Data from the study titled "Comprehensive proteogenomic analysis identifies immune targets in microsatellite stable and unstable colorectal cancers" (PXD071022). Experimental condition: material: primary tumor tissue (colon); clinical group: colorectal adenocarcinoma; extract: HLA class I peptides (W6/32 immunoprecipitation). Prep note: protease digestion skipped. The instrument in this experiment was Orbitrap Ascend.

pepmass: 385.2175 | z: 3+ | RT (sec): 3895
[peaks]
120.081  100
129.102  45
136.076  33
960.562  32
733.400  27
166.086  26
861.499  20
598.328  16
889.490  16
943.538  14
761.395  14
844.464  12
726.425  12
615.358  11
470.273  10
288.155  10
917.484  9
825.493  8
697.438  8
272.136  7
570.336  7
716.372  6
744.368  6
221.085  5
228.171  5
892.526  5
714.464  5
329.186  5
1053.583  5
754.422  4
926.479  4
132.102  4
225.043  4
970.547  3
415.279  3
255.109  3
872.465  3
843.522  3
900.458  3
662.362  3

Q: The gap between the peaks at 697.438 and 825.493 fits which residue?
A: The interval measures 128.055 and matches glutamine (Q), residue mass 128.059.

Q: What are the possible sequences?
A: VKAELRQYF (prob. 99%)

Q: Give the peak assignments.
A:
166.086 → y1
926.479 → y7
228.171 → b2
697.438 → b6
825.493 → b7
970.547 → b8-H2O
470.273 → int. AELR
120.081 → F immonium
136.076 → Y immonium

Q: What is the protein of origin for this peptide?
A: Serine/threonine-protein phosphatase 2A 65 kDa regulatory subunit A alpha isoform (PPP2R1A, P30153), residues 162 to 170.

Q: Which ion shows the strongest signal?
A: m/z 120.081 is labelled F immonium, which refers to the immonium ion of phenylalanine.

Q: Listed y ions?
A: y1 and y7.

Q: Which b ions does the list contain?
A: b2, b6 and b7.